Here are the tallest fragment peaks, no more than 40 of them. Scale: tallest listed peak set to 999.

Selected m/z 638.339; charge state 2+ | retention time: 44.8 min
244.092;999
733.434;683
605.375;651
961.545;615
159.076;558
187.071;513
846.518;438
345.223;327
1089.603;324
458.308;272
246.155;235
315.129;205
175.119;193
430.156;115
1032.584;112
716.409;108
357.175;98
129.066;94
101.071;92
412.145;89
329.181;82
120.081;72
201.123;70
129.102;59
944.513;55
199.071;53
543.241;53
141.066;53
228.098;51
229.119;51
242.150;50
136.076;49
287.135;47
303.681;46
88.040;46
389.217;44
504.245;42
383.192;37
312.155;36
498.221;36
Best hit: DAGADLQFIVAR (prob. 99%)
Molecular formula: C56H90N16O18
Theoretical neutral mass: 1274.6619 Da
Share of listed intensity explained: 94%
Residues the ladder does not order: D1-A2
Marked peaks:
88.040  a1
101.071  imm. Q
120.081  imm. F
129.066  internal-AG
159.076  a2
175.119  y1
187.071  b2
201.123  internal-DL-CO
229.119  internal-DL
242.150  internal-LQ
244.092  b3
246.155  y2
287.135  a4
315.129  b4
345.223  y3
357.175  internal-DLQ
389.217  internal-LQF
412.145  b5-H2O
430.156  b5
458.308  y4
504.245  internal-DLQF
543.241  b6
605.375  y5
716.409  y6-NH3
733.434  y6
846.518  y7
944.513  y8-NH3
961.545  y8
1032.584  y9
1089.603  y10

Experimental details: The sample under study is from Burkholderia sp. H5.7(2011). The digest was prepared with trypsin. Source instrument: Q Exactive.